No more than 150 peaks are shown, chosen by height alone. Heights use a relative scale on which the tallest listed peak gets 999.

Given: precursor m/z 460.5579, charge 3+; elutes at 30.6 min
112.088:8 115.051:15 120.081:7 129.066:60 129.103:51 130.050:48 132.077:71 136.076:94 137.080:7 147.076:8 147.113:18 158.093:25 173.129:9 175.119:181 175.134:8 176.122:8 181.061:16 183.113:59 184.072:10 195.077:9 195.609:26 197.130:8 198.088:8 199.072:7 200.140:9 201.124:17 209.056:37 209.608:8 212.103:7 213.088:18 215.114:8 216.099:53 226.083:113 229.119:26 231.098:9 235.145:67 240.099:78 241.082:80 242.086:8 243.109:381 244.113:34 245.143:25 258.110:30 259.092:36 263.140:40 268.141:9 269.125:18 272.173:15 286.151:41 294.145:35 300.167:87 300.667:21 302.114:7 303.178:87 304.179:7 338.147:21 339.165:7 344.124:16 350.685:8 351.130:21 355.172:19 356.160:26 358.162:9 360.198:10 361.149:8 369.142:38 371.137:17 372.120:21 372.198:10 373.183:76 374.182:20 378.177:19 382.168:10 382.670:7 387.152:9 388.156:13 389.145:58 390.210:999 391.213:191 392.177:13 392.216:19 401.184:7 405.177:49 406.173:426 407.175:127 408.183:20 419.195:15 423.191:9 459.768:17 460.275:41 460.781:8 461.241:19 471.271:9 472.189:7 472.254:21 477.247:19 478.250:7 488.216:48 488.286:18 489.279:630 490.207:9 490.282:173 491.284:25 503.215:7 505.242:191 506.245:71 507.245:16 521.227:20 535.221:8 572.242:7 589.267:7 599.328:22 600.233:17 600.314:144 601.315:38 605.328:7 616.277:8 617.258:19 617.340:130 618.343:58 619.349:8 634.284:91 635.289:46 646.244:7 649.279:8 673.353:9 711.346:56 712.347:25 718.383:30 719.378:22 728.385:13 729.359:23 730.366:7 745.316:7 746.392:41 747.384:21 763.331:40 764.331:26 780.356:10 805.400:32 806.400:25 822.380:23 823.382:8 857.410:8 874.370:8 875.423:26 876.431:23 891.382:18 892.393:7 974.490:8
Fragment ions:
175.119	y1 +R
303.178	y2 +Q
390.210	y3 +S
195.609	y3++
489.279	y4 +V
245.143	y4++
617.340	y5 +Q
875.423	y7 +EE
974.490	y8 +V
243.109	b2 +NQ
406.173	b3 +Y
505.242	b4 +V
634.284	b5 +E
763.331	b6 +E
891.382	b7 +Q
158.093	y1-NH3
286.151	y2-NH3
372.198	y3-H2O
373.183	y3-NH3
471.271	y4-H2O
472.254	y4-NH3
599.328	y5-H2O
600.314	y5-NH3
300.167	y5-H2O++
729.359	y6-NH3
857.410	y7-H2O
226.083	b2-NH3
389.145	b3-NH3
488.216	b4-NH3
616.277	b5-H2O
617.258	b5-NH3
745.316	b6-H2O
215.114	a2
378.177	a3
477.247	a4
198.088	SQ-H2O internal
201.124	VE-CO internal
216.099	SQ internal
229.119	VE internal
231.098	EE-CO internal
235.145	YV-CO internal
240.099	EQ-H2O internal
241.082	EE-H2O internal
258.110	EQ internal
259.092	EE internal
263.140	YV internal
358.162	VEE internal
369.142	EEQ-H2O internal
387.152	EEQ internal
521.227	YVEE internal
112.088	immonium R-NH3
136.076	immonium Y
137.080	immonium Y M+1
176.122	y1 M+1
242.086	EE-H2O internal M+1
244.113	b2 M+1
300.667	y5-H2O++ M+1
304.179	y2 M+1
391.213	y3 M+1
392.216	y3 M+2
407.175	b3 M+1
408.183	b3 M+2
478.250	a4 M+1
490.282	y4 M+1
491.284	y4 M+2
506.245	b4 M+1
507.245	b4 M+2
601.315	y5-NH3 M+1
618.343	y5 M+1
619.349	y5 M+2
635.289	b5 M+1
730.366	y6-NH3 M+1
764.331	b6 M+1
876.431	y7 M+1
892.393	b7 M+1
Plausible peptides:
* NQYVEEQVSQR 99%
PTMs: none
Calculated monoisotopic mass: 1378.6477 Da
Matched intensity: 80%
Protein: Transcription factor Dp family member 3 (TFDP3, Q5H9I0)

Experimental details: Species: Homo sapiens. Proteins were proteolysed with trypsin. The data were collected using HCD fragmentation.